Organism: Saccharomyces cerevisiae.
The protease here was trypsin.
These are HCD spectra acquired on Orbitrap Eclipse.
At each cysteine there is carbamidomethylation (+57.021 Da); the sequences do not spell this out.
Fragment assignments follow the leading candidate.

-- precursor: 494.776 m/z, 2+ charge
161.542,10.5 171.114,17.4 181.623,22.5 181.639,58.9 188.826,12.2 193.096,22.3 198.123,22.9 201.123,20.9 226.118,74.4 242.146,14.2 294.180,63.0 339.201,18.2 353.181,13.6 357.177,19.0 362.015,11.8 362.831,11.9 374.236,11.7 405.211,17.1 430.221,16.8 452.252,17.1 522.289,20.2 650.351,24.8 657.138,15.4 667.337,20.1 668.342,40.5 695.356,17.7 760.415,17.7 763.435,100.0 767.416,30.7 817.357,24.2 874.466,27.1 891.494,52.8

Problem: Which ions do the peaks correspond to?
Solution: 294.180 = y(2) +FK | 522.289 = y(4) +VE | 650.351 = y(5) +Q | 763.435 = y(6) +I | 891.494 = y(7) +Q | 226.118 = b(2) +PQ | 339.201 = b(3) +I | 405.211 = y(3)-H2O | 874.466 = y(7)-NH3 | 198.123 = a(2) | 357.177 = internal-QVE

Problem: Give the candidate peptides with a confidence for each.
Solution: PQIQVEFK (99%)